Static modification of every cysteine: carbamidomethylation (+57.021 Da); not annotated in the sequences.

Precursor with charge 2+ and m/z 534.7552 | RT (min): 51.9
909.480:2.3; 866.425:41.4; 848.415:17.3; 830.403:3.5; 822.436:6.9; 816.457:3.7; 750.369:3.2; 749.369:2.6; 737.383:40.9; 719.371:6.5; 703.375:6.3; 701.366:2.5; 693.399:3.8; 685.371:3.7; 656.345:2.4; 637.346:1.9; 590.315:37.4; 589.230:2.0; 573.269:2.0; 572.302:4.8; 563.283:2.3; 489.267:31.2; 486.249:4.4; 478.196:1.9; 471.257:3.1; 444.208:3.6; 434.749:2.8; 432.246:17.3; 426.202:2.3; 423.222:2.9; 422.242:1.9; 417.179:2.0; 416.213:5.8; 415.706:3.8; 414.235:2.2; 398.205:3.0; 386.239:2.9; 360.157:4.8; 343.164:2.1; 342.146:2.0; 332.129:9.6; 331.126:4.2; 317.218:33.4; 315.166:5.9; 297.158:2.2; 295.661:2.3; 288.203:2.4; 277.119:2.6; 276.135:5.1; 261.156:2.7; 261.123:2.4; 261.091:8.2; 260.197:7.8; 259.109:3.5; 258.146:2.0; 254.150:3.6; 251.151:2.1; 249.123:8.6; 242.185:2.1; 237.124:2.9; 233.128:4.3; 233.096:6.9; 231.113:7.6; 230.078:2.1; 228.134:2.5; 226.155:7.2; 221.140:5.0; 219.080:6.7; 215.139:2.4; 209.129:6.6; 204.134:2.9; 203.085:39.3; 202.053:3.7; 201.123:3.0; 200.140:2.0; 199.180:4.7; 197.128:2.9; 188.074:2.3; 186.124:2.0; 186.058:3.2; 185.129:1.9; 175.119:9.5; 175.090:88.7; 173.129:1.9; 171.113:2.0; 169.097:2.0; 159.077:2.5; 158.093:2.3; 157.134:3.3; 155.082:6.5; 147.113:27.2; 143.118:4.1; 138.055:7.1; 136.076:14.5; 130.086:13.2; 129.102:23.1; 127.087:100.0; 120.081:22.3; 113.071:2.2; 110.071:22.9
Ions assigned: 147.11 = y1 +K, 260.20 = y2 +I, 317.22 = y3 +G, 432.25 = y4 +N(deam), 489.27 = y5 +G, 590.32 = y6 +T, 295.66 = y6^2+, 737.38 = y7 +F, 866.43 = y8 +E, 203.09 = b2 +AM, 332.13 = b3 +E, 129.10 = y1-H2O, 130.09 = y1-NH3, 242.19 = y2-H2O, 414.24 = y4-H2O, 572.30 = y6-H2O, 719.37 = y7-H2O, 848.42 = y8-H2O, 175.09 = a2, 143.12 = internal GI-CO, 159.08 = internal TG, 171.11 = internal GI, 230.08 = internal GN(deam)G, 231.11 = internal FT-H2O, 233.10 = internal ME-CO, 249.12 = internal FT, 259.11 = internal EF-H2O, 261.09 = internal ME, 277.12 = internal EF, 331.13 = internal TGN(deam)G, 120.08 = imm. F
Best hit: AMEFTGN(deam)GIK (prob. 99%)
Molecular formula: C46H73N11O16S
Calculated monoisotopic mass: 1067.4957 Da
Mass error: +0.1 ppm
Bond coverage: 8 of 9
Taxon: Dehalobacter restrictus
Measured neutral mass: 1067.496 Da

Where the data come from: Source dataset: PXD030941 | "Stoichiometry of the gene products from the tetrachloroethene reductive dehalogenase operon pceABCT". The sample was obtained from Dehalobacter restrictus. Protein digestion was performed with trypsin. Instrument: Orbitrap Exploris 480, HCD.